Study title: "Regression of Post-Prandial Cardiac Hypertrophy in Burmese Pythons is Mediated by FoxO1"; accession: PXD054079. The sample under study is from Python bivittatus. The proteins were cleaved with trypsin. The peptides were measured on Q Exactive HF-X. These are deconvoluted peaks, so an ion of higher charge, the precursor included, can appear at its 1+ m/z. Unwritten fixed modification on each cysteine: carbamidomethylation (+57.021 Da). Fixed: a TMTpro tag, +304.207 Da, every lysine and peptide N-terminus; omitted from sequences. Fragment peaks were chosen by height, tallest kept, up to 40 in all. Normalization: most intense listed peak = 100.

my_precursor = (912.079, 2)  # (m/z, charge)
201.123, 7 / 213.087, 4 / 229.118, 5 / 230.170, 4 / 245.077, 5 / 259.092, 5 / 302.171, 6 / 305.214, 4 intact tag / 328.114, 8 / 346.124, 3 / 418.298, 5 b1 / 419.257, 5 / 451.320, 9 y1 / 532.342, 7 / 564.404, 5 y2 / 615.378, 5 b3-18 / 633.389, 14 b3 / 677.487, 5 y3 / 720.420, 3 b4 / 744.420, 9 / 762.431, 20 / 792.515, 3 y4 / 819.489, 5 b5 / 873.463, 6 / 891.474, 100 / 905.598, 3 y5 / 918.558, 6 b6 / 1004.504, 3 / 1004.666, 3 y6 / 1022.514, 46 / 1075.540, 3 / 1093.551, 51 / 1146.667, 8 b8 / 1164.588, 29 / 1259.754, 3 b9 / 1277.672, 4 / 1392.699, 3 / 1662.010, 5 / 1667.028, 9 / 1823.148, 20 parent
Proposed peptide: LTNSVVLDIIK, probability 0.98
Bonds covered: 9 of 10; Protein: O-phosphoseryl-tRNA(Sec) selenium transferase (SEPSECS, A0A9F2R7H2); Location: 117-127; Species: Python bivittatus; Observed mass: 1822.143 Da